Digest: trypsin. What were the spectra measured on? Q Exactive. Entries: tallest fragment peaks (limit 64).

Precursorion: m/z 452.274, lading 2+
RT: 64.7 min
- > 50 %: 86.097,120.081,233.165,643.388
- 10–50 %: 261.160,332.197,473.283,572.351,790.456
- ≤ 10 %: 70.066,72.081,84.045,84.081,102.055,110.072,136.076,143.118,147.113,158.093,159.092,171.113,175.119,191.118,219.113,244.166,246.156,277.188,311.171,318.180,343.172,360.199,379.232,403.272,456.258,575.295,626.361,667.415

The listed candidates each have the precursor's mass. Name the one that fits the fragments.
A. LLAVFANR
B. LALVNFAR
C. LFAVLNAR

LFAVLNAR, choice C. b and y ions matched to peaks: 3 for A, 3 for B and 9 for C.

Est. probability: 99%
Interpreted peaks: 643.39 y6; 86.10 immonium L/I; 233.17 a2; 120.08 immonium F; 261.16 b2; 572.35 y5; 473.28 y4; 790.46 y7; 332.20 b3; 175.12 y1; 360.20 y3; 219.11 int(FA); 72.08 immonium V; 143.12 int(AV-CO); 191.12 int(FA-CO); 343.17 y3-NH3; 171.11 int(AV); 456.26 y4-NH3; 158.09 y1-NH3; 626.36 y6-NH3; 318.18 int(FAV); 246.16 y2